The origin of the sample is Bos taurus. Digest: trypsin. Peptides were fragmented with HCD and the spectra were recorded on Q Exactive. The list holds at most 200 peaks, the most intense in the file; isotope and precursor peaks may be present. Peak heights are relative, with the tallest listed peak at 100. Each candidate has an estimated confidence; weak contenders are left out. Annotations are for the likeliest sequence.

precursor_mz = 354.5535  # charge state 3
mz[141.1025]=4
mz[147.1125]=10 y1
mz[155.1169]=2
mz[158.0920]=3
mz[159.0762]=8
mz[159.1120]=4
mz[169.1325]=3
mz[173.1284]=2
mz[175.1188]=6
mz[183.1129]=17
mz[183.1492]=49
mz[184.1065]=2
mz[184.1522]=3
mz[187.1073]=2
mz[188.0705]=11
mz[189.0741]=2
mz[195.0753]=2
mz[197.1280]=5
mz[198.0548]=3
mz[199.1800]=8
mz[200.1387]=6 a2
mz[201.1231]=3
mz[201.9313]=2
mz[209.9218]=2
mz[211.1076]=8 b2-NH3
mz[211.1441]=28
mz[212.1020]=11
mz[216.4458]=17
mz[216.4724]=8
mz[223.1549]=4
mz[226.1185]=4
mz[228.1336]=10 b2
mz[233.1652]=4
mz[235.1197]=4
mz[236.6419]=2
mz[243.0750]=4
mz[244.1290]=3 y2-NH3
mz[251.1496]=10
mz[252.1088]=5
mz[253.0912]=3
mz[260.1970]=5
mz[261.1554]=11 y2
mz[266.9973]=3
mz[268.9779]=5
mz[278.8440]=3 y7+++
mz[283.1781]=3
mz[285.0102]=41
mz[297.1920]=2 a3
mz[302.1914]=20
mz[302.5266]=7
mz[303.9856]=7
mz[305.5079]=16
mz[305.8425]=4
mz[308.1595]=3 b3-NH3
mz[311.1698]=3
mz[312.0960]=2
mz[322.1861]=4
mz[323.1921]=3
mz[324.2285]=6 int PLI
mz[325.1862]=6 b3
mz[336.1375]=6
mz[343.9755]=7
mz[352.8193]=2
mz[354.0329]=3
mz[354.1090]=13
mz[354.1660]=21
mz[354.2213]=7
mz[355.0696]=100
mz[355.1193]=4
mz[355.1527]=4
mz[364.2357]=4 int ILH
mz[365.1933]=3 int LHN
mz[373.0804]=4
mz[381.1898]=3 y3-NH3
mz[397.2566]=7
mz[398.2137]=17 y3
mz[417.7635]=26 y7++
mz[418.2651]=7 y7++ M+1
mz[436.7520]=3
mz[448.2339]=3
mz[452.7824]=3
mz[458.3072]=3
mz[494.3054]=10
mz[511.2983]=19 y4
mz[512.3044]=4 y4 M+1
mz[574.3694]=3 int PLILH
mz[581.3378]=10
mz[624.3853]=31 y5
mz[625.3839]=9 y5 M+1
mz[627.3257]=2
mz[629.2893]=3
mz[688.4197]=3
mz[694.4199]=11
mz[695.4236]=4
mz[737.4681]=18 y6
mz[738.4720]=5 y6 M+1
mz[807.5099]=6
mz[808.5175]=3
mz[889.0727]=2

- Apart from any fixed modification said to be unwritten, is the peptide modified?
  No, none to report.

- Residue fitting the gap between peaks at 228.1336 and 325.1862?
  Peak-to-peak difference 97.0526; matches proline (P), residue mass 97.0528.

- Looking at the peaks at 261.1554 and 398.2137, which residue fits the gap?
  Gap: 137.0583 | Match: histidine (H) | Residue mass: 137.0589

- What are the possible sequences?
  1. INPLILHNK, firm